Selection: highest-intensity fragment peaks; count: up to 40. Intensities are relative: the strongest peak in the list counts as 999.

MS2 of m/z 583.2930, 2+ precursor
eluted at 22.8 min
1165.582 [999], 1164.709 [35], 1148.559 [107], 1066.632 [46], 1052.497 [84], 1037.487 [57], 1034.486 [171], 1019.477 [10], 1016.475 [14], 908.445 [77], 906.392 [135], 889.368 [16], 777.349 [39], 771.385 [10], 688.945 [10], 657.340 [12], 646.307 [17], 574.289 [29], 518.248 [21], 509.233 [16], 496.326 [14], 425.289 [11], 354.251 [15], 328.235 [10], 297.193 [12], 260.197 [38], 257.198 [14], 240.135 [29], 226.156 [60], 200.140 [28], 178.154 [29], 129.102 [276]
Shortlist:
* KEHNHMEKL, 99%
Chemical formula: C49H80N16O15S
Intensity explained: 68%
Bond coverage: 8 of 8
Neutral mass: 1164.571 Da
Peak labels:
1165.582 [999] = precursor, 1164.709 [35] = n/a, 1148.559 [107] = n/a, 1066.632 [46] = n/a, 1052.497 [84] = n/a, 1037.487 [57] = y8, 1034.486 [171] = b8, 1019.477 [10] = y8-H2O, 1016.475 [14] = b8-H2O, 908.445 [77] = y7, 906.392 [135] = b7, 889.368 [16] = b7-NH3, 777.349 [39] = b6, 771.385 [10] = y6, 688.945 [10] = n/a, 657.340 [12] = y5, 646.307 [17] = b5, 574.289 [29] = precursor-H2O^2, 518.248 [21] = n/a, 509.233 [16] = b8-NH3^2, 496.326 [14] = n/a, 425.289 [11] = n/a, 354.251 [15] = n/a, 328.235 [10] = n/a, 297.193 [12] = n/a, 260.197 [38] = y2, 257.198 [14] = n/a, 240.135 [29] = b2-H2O, 226.156 [60] = n/a, 200.140 [28] = n/a, 178.154 [29] = n/a, 129.102 [276] = n/a

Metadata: This one is from Homo sapiens. Recorded for this sample: strain: ECN90 beta-cell line; material: pancreatic beta cells; treatment: interferon-alpha; fraction: even HPLC fractions pool. There was no protease digestion in this experiment. The mass spectrometer was Q Exactive HF.